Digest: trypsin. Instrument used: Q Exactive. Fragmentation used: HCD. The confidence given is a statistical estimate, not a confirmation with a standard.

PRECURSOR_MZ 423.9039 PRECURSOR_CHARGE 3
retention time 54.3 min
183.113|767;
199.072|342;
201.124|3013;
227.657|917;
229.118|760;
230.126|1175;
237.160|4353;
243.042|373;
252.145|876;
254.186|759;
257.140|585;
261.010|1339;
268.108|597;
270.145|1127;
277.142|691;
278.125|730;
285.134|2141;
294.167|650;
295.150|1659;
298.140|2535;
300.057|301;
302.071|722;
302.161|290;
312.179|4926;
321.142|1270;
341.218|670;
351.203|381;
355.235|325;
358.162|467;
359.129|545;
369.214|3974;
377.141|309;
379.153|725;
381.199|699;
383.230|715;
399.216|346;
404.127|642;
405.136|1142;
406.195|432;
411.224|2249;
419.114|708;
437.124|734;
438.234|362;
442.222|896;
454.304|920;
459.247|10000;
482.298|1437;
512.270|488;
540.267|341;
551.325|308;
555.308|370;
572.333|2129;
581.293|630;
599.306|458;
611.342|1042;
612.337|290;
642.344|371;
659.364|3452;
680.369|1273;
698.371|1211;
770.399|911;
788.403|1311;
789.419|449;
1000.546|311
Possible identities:
1. (+26.02)-VKDLESLFHR [90%]
Modifications: an acetaldehyde adduct on the N-terminus | Theoretical neutral mass: 1268.6877 Da | Precursor mass error: +1.7 ppm | Cleavages seen: 7 of 9 | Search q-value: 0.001 | From protein: Lamin-B2 (LMNB2, Q03252) | Observed mass: 1268.690 Da | Residues the ladder does not order: V1-K2, H9-R10
What each peak is: internal SL-H2O 183.11, internal SL 201.12, internal DL 229.12, y_3²⁺ 230.13, b_2-NH3 237.16, b_2 254.19, internal FH-CO 257.14, internal FH 285.13, y_2-H2O 294.17, y_2-NH3 295.15, y_2 312.18, a_3 341.22, b_3-H2O 351.20, internal DLE 358.16, b_3 369.21, y_3-NH3 442.22, a_4 454.30, y_3 459.25, b_4 482.30, y_4-NH3 555.31, y_4 572.33, b_5 611.34, y_5-NH3 642.34, y_5 659.36, b_6-H2O 680.37, b_6 698.37, y_6-H2O 770.40, y_6 788.40